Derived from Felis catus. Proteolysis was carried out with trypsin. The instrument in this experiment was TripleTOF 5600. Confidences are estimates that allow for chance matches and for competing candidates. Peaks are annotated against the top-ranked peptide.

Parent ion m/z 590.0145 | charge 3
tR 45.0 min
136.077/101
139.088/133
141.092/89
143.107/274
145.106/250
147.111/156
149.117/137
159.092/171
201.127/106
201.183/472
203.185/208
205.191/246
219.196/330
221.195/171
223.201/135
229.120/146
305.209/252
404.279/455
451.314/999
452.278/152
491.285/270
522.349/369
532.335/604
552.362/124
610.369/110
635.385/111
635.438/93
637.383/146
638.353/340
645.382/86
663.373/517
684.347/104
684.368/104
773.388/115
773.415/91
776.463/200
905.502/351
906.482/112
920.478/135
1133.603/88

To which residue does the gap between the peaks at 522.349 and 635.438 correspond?
A residue mass of 113.084, that of leucine or isoleucine (L/I), matches the observed gap of 113.089.

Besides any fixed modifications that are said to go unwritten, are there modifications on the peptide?
Yes: an iTRAQ 8-plex tag on the N-terminus and an iTRAQ 8-plex tag on K10.

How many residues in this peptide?
The peptide is 10 residues long.

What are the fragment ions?
mz,ion
451.314,y1 +K(+304.21)
522.349,y2 +A
635.438,y3 +L
404.279,b1 +(+304.21)-V
532.335,b2 +Q
663.373,b3 +M
776.463,b4 +L
905.502,b5 +E
1133.603,b7 +VE
635.385,a3
305.209,intact tag

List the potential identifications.
(+304.21)-VQMLEVELAK(+304.21) (near certain)

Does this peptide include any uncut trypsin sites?
None were missed.

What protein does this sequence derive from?
Plasmalemma vesicle associated protein (PLVAP, A0ABI8A7S7), residues 164 to 173.